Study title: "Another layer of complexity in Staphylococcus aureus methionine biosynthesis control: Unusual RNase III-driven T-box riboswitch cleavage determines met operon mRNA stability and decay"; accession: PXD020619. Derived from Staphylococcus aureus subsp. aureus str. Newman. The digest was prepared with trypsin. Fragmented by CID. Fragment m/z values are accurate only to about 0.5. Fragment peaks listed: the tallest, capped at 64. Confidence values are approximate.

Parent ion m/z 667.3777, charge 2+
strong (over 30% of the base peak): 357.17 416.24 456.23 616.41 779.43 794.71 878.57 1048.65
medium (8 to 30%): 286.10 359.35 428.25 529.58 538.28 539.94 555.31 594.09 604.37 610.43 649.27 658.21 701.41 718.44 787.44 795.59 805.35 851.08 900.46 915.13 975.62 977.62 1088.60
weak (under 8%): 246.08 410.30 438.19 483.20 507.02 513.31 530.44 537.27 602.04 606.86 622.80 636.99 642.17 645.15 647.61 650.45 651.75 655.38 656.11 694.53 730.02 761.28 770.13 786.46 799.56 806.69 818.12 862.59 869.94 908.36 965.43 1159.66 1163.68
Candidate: (+57.02)-LDAVVYSLGLAR (65%); else LD(+57.02)AVVYSLGLAR (5%)
The doubt is over which residue is modified.
Measured neutral mass: 1332.741 Da
Annotated peaks for the leading candidate:
ion	m/z
y2	246.08
y3	359.35
y4	416.24
y6	616.41
y7	779.43
y8	878.57
y9	977.62
y10	1048.65
y11	1163.68
b2	286.10
b3	357.17
b4	456.23
b5	555.31
b6	718.44
b7	805.35
b9	975.62
b10	1088.60
b11	1159.66
b4-H2O	438.19
b5-H2O	537.27
b5-NH3	538.28
b7-H2O	787.44
b8-H2O	900.46
a4	428.25
parent-H2O(2+)	658.21